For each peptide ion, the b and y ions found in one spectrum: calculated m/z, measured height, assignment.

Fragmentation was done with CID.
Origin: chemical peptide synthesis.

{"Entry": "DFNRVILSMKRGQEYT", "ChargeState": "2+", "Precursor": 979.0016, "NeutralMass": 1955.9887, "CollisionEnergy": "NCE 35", "peaks": [[533.247,30,"b4"],[632.315,10,"b5"],[663.348,10,"y11 2+"],[680.880,40,"b11 2+"],[709.390,10,"b12 2+"],[712.882,10,"y12 2+"],[745.399,50,"b6"],[753.353,30,"y6"],[773.420,30,"b13 2+"],[790.932,20,"y13 2+"],[837.941,240,"b14 2+"],[847.954,40,"y14 2+"],[858.483,50,"b7"],[881.448,30,"y7"],[919.473,150,"b15 2+"],[921.488,999,"y15 2+"],[945.515,20,"b8"],[1012.488,20,"y8"],[1076.556,30,"b9"],[1099.520,40,"y9"],[1204.651,30,"b10"],[1212.604,40,"y10"],[1325.688,40,"y11"],[1424.757,40,"y12"]]}

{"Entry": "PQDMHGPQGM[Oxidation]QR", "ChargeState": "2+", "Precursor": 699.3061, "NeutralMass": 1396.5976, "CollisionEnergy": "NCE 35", "peaks": [[226.119,67,"b2"],[341.146,333,"b3"],[463.717,33,"y8 2+"],[472.186,133,"b4"],[507.234,100,"y4"],[529.237,100,"y9 2+"],[586.750,233,"y10 2+"],[609.245,766,"b5"],[635.293,33,"y5"],[650.780,166,"y11 2+"],[666.266,433,"b6"],[732.346,333,"y6"],[789.367,999,"y7"],[891.378,133,"b8"],[926.426,400,"y8"],[1057.467,333,"y9"],[1172.494,100,"y10"],[1223.493,67,"b11"]]}

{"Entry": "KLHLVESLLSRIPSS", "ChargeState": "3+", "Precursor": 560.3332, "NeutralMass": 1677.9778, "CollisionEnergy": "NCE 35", "peaks": [[290.135,170,"y3"],[380.222,40,"y7 2+"],[403.219,40,"y4"],[404.240,20,"b7 2+"],[436.764,20,"y8 2+"],[460.782,320,"b8 2+"],[492.329,20,"b4"],[517.324,250,"b9 2+"],[544.801,10,"y10 2+"],[591.398,30,"b5"],[638.890,120,"b11 2+"],[646.352,240,"y6"],[695.432,999,"b12 2+"],[720.440,20,"b6"],[743.959,50,"b13 2+"],[759.436,160,"y7"],[787.475,120,"b14 2+"],[807.472,10,"b7"],[920.556,40,"b8"]]}

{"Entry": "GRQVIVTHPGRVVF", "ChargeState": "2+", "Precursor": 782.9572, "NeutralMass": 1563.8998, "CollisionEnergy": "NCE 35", "peaks": [[342.188,38,"b3"],[406.232,38,"y7 2+"],[441.257,51,"b4"],[456.756,25,"y8 2+"],[494.788,25,"b9 2+"],[520.324,76,"y4"],[523.299,76,"b10 2+"],[554.341,152,"b5"],[562.832,63,"y10 2+"],[577.346,63,"y5"],[601.349,696,"b11 2+"],[612.367,38,"y11 2+"],[650.883,367,"b12 2+"],[653.409,152,"b6"],[674.398,746,"y6"],[676.396,51,"y12 2+"],[700.418,999,"b13 2+"],[754.457,215,"b7"],[811.457,240,"y7"],[891.516,746,"b8"],[912.505,367,"y8"],[988.569,25,"b9"],[1011.573,316,"y9"],[1045.590,63,"b10"],[1124.657,202,"y10"],[1223.726,139,"y11"],[1351.784,278,"y12"]]}

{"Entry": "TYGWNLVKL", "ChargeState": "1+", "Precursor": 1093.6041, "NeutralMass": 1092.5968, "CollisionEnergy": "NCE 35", "peaks": [[322.140,11,"b3"],[359.265,45,"y3"],[472.349,90,"y4"],[508.219,56,"b4"],[586.392,202,"y5"],[622.262,45,"b5"],[735.346,382,"b6"],[772.472,202,"y6"],[829.493,382,"y7"],[834.414,999,"b7"],[962.509,303,"b8"],[992.556,67,"y8"]]}

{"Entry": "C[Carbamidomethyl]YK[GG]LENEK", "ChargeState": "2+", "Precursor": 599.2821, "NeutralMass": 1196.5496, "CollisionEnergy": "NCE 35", "peaks": [[260.124,40,"y4 2+"],[276.155,190,"y2"],[316.666,10,"y5 2+"],[324.101,140,"b2"],[340.165,40,"b4 2+"],[390.198,470,"y3"],[404.687,50,"b5 2+"],[437.735,180,"y6 2+"],[461.708,40,"b6 2+"],[519.241,699,"y4"],[526.229,90,"b7 2+"],[566.239,729,"b3"],[632.325,999,"y5"],[679.323,350,"b4"],[808.366,280,"b5"],[874.463,549,"y6"],[922.409,90,"b6"],[1037.526,50,"y7"],[1051.451,150,"b7"]]}